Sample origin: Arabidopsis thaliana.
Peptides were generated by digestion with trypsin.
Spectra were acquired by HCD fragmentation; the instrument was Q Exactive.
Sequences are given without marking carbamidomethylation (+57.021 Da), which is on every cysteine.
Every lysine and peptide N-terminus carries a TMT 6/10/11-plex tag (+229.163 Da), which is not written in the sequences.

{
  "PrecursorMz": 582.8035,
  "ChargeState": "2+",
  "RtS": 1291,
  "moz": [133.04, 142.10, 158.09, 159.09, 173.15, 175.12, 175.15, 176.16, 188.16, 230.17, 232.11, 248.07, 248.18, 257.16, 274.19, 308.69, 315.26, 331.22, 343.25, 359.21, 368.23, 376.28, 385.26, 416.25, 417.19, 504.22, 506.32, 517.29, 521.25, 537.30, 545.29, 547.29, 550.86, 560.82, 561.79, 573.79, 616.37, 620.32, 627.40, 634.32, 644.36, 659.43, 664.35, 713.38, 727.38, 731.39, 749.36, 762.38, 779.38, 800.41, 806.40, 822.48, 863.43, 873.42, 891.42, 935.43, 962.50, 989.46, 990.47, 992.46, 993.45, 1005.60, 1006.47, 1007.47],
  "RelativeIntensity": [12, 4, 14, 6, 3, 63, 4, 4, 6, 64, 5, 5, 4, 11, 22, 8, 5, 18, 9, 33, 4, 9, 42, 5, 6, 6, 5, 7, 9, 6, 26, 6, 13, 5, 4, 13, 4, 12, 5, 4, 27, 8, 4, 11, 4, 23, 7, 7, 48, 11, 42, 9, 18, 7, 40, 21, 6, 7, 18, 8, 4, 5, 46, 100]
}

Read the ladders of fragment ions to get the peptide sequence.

At charge 2+, a precursor m/z of 582.8035 gives a neutral mass of 1163.592 Da.

y series, C-terminal residue first, counted from water plus a proton (19.018):
y1 175.12: +156.10 = R
y2 274.19: +99.07 = V
y4 521.25: +247.06 = maybe C(+57.02) + S; order not shown
y5 620.32: +99.07 = V
y6 806.40: +186.08 = W
From the end of the y ladder to the whole peptide (MH+): 358.20 = E with the terminal +229.16

b ladder, read from the N-terminal end, beginning with a proton (1.007):
b1 359.21: +358.20 = E with the terminal +229.16
b2 545.29: +186.08 = W
b3 644.36: +99.07 = V
b4 731.39: +87.03 = S
b5 891.42: +160.03 = C(+57.02)
MH+ less water exceeds the last b ion by 255.17, corresponding to maybe R + V; order not shown

The matching peptide is EWVSCVR; 1163.596 Da is its calculated mass.

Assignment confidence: almost certain, 99%
Fragment annotation: [(133.04, "imm(C(cam))"), (158.09, "y(1)-NH3"), (159.09, "imm(W)"), (175.12, "y(1)"), (230.17, "intact tag"), (248.07, "int. SC"), (257.16, "y(2)-NH3"), (274.19, "y(2)"), (331.22, "a(1)"), (359.21, "b(1)"), (417.19, "y(3)-NH3"), (504.22, "y(4)-NH3"), (517.29, "a(2)"), (521.25, "y(4)"), (545.29, "b(2)"), (573.79, "p-H2O²⁺"), (620.32, "y(5)"), (644.36, "b(3)"), (713.38, "b(4)-H2O"), (731.39, "b(4)"), (806.40, "y(6)"), (863.43, "a(5)"), (873.42, "b(5)-H2O"), (891.42, "b(5)")]